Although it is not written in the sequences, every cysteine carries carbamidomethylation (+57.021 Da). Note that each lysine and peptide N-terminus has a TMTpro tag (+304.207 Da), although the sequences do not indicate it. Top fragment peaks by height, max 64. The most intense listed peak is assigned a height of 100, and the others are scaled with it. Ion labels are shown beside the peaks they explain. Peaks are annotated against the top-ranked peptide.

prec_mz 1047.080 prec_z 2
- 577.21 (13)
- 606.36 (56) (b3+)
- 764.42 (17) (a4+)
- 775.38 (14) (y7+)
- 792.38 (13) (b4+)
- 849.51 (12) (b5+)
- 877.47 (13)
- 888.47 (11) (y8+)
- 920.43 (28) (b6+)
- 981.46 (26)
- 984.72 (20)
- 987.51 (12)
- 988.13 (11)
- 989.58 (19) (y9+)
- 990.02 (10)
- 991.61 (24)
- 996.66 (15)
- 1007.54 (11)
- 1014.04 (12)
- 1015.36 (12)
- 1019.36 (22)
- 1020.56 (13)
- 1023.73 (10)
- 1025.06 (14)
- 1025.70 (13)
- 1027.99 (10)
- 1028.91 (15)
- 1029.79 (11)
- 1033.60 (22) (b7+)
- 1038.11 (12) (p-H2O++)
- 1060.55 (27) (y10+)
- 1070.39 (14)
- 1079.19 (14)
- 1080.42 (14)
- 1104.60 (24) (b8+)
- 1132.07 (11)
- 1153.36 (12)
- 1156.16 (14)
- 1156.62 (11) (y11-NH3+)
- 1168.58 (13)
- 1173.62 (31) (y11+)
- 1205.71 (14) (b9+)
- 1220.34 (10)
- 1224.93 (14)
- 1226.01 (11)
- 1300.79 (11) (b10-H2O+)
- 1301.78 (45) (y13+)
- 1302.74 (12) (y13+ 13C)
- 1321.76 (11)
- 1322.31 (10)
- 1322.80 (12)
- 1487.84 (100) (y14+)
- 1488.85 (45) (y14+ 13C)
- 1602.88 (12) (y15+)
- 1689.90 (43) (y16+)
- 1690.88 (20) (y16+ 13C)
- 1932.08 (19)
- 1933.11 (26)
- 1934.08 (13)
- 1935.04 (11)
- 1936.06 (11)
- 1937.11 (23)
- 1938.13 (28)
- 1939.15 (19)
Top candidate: VSDWGALATISTLEAVR
Reliability: 99%
Other contenders: none close
Intensity explained: 50% | Backbone bonds with an ion: 10 of 16 | Protein: Protein CREG1 (CREG1, H9EWY6) | Measured neutral mass: 2092.145 Da | Peptide ends: one end was not made by the enzyme

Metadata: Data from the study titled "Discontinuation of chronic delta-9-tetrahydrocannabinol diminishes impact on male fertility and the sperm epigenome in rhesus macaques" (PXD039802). This one is from Macaca mulatta. Sample conditions: run type: fraction series; material: seminal fluid; mixed conditions: pre-THC, moderate THC, heavy THC and post-discontinuation samples plus pooled reference. Protease used: trypsin. Instrument of acquisition: Orbitrap Fusion. The fragment scans are low resolution (about ±0.5 m/z).